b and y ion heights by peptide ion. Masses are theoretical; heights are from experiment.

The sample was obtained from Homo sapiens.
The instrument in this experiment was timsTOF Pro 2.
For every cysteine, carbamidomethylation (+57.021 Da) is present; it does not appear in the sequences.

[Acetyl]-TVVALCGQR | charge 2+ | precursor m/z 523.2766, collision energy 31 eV
303.178:64 (y2)
360.199:76 (y3)
520.230:67 (y4)
633.314:66 (y5)
704.351:100 (y6)
743.376:10 (b7)
803.419:47 (y7)
902.488:40 (y8)

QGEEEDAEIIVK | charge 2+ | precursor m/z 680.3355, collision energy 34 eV
246.181:100 (y2)
359.265:23 (y3)
472.349:63 (y4)
601.392:48 (y5)
672.429:59 (y6)
688.242:11 (b6)
787.456:40 (y7)
888.322:11 (b8)
916.499:57 (y8)
1174.584:14 (y10)

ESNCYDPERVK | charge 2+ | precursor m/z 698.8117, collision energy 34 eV
331.125:23 (b3)
402.282:53 (y3)
491.155:27 (b4)
531.325:23 (y4)
628.378:100 (y5)
654.219:39 (b5)
743.405:29 (y6)
769.246:16 (b6)
906.468:33 (y7)
995.341:8 (b8)
1066.499:9 (y8)
1180.542:39 (y9)
1250.511:20 (b10)

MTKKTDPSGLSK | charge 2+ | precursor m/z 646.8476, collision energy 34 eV
489.285:24 (b4)
588.335:100 (y6)
590.333:20 (b5)
703.362:86 (y7)
705.360:20 (b6)
804.410:82 (y8)
932.505:24 (y9)

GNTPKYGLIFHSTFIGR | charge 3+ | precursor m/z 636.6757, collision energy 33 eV
409.219:63 (y7(2+))
472.764:21 (b9(2+))
482.754:28 (y8(2+))
492.293:60 (y4)
546.298:47 (b10(2+))
593.341:42 (y5)
624.348:9 (y11(2+))
658.343:39 (b12(2+))
680.373:79 (y6)
705.880:100 (y12(2+))
708.867:67 (b13(2+))
769.928:40 (y13(2+))
817.432:49 (y7)
818.454:25 (y14(2+))
831.436:21 (b8)
838.943:21 (b15(2+))
944.520:22 (b9)
964.500:21 (y8)
1077.584:28 (y9)
1091.588:21 (b10)
1190.668:23 (y10)
1247.690:10 (y11)
1410.753:10 (y12)

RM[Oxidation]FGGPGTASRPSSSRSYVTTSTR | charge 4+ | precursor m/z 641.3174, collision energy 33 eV
304.144:51 (b2)
410.692:34 (b8(2+))
457.733:54 (y8(2+))
535.783:24 (y9(2+))
565.294:66 (y5)
664.362:46 (y6)
666.331:30 (y12(2+))
703.336:100 (b14(2+))
714.857:32 (y13(2+))
820.377:62 (b8)
827.426:12 (y7)
914.458:30 (y8)
1144.048:33 (b22(2+))

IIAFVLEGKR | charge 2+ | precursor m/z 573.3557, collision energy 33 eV
227.175:39 (b2)
298.213:50 (b3)
360.235:100 (y3)
445.281:31 (b4)
489.278:74 (y4)
602.362:36 (y5)
701.430:87 (y6)
848.499:83 (y7)
919.536:61 (y8)

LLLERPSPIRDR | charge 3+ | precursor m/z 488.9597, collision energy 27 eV
280.169:88 (y4(2+))
328.696:51 (y5(2+))
372.212:22 (y6(2+))
420.738:91 (y7(2+))
446.247:35 (y3)
563.310:15 (y9(2+))
619.852:63 (y10(2+))
645.880:100 (b11(2+))
656.384:48 (y5)
676.394:83 (y11(2+))
743.416:15 (y6)
809.488:31 (b7)
840.469:37 (y7)

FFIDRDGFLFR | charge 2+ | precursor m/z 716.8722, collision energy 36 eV
639.361:100 (y5)
754.388:35 (y6)
794.383:19 (b6)
998.473:33 (b8)
1111.557:35 (b9)
1258.625:17 (b10)

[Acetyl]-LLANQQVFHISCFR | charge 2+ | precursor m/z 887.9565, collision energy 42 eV
482.218:95 (y3)
569.250:90 (y4)
682.334:85 (y5)
819.393:37 (y6)
966.461:78 (y7)
1065.530:75 (y8)
1193.588:38 (y9)
1321.647:50 (y10)
1435.690:37 (y11)
1506.727:100 (y12)

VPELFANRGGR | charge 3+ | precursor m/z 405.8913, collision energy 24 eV
280.157:20 (y5(2+))
289.162:9 (y3)
315.675:24 (y6(2+))
389.209:23 (y7(2+))
445.751:100 (y8(2+))
510.273:83 (y9(2+))
558.799:17 (y10(2+))
559.306:27 (y5)
630.343:22 (y6)

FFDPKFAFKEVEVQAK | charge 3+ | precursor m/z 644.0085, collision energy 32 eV
346.208:17 (y3)
401.719:73 (y7(2+))
410.171:19 (b3)
445.277:97 (y4)
465.766:39 (y8(2+))
539.301:44 (y9(2+))
574.320:36 (y5)
574.819:71 (y10(2+))
629.319:100 (b10(2+))
635.319:54 (b5)
648.353:37 (y11(2+))
673.388:98 (y6)
678.853:71 (b11(2+))
712.401:59 (y12(2+))
743.374:37 (b12(2+))
760.927:58 (y13(2+))
802.430:81 (y7)
818.441:93 (y14(2+))
853.424:41 (b7)
930.525:97 (y8)
1000.493:17 (b8)
1077.594:69 (y9)
1295.699:44 (y11)
1356.699:19 (b11)

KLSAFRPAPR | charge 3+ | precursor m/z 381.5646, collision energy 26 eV
343.209:24 (y3)
436.261:10 (b8(2+))
440.262:53 (y4)
451.254:26 (y8(2+))
507.796:100 (y9(2+))
547.324:22 (b5)
596.363:10 (y5)
743.431:10 (y6)
871.515:12 (b8)
901.500:11 (y8)

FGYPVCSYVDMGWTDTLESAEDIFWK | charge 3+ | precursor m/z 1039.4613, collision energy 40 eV
333.192:35 (y2)
465.213:43 (b4)
480.261:100 (y3)
564.282:24 (b5)
669.832:26 (y11(2+))
708.372:16 (y5)
724.312:43 (b6)
811.344:33 (b7)
837.414:45 (y6)
908.451:24 (y7)
995.483:25 (y8)
1073.476:26 (b9)
1124.526:22 (y9)
1237.610:12 (y10)
1376.565:11 (b12)
1453.685:28 (y12)
1554.732:25 (y13)
1562.644:24 (b13)